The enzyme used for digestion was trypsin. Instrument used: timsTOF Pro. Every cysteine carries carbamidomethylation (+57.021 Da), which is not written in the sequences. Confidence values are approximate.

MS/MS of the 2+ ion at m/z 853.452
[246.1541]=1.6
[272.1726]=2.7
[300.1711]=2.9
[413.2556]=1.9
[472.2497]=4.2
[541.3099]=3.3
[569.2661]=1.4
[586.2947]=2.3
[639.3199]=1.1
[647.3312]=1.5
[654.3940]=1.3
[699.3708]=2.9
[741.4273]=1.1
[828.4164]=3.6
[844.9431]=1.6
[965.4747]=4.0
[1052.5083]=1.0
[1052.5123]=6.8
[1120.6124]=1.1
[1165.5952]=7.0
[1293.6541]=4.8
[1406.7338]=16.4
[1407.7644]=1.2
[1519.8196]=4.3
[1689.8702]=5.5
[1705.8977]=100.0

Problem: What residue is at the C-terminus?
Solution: Arginine, R.

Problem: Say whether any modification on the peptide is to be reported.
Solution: Modifications to report: none.

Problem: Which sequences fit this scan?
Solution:
1. WILQLSHELNPEAR (confidence 99%)

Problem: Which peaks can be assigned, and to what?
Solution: 246.1541 (y(2)); 272.1726 (a(2)); 300.1711 (b(2)); 413.2556 (b(3)); 472.2497 (y(4)); 541.3099 (b(4)); 569.2661 (y(5)-NH3); 586.2947 (y(5)); 647.3312 (y(11)++); 654.3940 (b(5)); 699.3708 (y(6)); 741.4273 (b(6)); 828.4164 (y(7)); 844.9431 (precursor-NH3++); 965.4747 (y(8)); 1052.5123 (y(9)); 1120.6124 (b(9)); 1165.5952 (y(10)); 1293.6541 (y(11)); 1406.7338 (y(12)); 1519.8196 (y(13)); 1705.8977 (precursor)

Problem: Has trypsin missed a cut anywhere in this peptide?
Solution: No missed sites.

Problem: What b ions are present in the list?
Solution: b2, b3, b4, b5, b6 and b9.